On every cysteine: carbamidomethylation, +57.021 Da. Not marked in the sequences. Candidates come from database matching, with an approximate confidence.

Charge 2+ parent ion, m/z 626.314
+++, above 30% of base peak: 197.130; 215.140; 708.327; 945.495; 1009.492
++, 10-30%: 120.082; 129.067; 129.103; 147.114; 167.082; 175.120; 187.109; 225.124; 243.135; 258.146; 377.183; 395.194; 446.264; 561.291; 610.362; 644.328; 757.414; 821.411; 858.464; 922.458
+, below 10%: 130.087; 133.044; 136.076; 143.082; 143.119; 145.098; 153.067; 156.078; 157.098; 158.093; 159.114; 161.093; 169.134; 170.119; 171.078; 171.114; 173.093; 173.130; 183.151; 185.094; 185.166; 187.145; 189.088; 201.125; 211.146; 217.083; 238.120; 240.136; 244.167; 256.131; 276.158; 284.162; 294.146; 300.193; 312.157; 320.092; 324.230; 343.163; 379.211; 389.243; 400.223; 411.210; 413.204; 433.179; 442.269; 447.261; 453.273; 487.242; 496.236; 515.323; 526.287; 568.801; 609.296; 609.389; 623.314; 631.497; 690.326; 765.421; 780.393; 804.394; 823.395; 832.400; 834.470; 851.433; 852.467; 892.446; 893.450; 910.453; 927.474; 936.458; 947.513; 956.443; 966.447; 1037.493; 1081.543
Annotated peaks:
- y1, 147.114
- y2, 276.158
- y3, 389.243
- y4, 446.264
- y5, 561.291
- y6, 708.327
- y7, 821.411
- y7^2+, 411.210
- y8, 922.458
- y9, 1009.492
- b2, 243.135
- y1-H2O, 129.103
- y1-NH3, 130.087
- y2-H2O, 258.146
- y6-CH4SO, 644.328
- y7-CH4SO, 757.414
- y7-CH4SO^2+, 379.211
- y8-CH4SO, 858.464
- y9-CH4SO, 945.495
- b2-H2O, 225.124
- b3-H2O, 312.157
- b4-H2O, 413.204
- b5-H2O, 526.287
- a2, 215.140
- int GL-CO, 143.119
- int ST-CO, 161.093
- int ST-H2O, 171.078
- int GL, 171.114
- int IS-CO, 173.130
- int ST, 189.088
- int IS, 201.125
- int M[Oxidation]DG, 320.092
- int LM[Oxidation]DG, 433.179
Rank 1: EISTLM[Oxidation]DGLEK
Estimated confidence: near certain, 99%
Other contenders: -
Precursor neutral mass: 1250.613 Da | Order not fixed by the main ion series: E1-I2

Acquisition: Sample source (organism): Arabidopsis thaliana. Sample conditions: strain: Col-0; genotype: wild type; material: seedlings (cotyledons); treatment: lincomycin; time: 6 days after sowing; extract: soluble protein fraction. The digest was prepared with trypsin. Acquisition instrument: Q Exactive.